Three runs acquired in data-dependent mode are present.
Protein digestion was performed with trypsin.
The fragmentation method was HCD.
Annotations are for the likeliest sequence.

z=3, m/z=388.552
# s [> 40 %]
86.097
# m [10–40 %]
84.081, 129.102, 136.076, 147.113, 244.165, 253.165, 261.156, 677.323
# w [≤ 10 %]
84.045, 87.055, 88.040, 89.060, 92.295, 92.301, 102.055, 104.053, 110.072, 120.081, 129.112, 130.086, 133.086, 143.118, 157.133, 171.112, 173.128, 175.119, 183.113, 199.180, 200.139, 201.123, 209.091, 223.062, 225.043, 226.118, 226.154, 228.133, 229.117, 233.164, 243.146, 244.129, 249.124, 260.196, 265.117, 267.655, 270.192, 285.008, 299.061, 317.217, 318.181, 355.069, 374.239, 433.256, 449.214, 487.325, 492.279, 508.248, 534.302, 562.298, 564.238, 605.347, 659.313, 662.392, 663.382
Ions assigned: 147.113 -> y1 +K | 261.156 -> y2 +N | 374.239 -> y3 +L | 487.325 -> y4 +L | 244.165 -> y4 2+ | 270.192 -> b2 +LR | 433.256 -> b3 +Y | 562.298 -> b4 +E | 677.323 -> b5 +D | 129.102 -> y1-H2O | 130.086 -> y1-NH3 | 243.146 -> y2-H2O | 244.129 -> y2-NH3 | 253.165 -> b2-NH3 | 659.313 -> b5-H2O | 534.302 -> a4 | 200.139 -> int. LN-CO | 201.123 -> int. DL-CO | 228.133 -> int. LN | 229.117 -> int. DL | 449.214 -> int. RYE | 564.238 -> int. RYED | 84.045 -> Imm-E-H2O | 84.081 -> Imm-K-NH3 | 86.097 -> Imm-L/I | 87.055 -> Imm-N | 88.040 -> Imm-D | 102.055 -> Imm-E | 129.112 -> Imm-R | 136.076 -> Imm-Y
Ranked matches: {"LRYEDLLNK": "99%"}
Modified residues: none | Matched intensity: 76% | Backbone bonds with an ion: 7 of 8 | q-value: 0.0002 | Observed mass: 1162.634 Da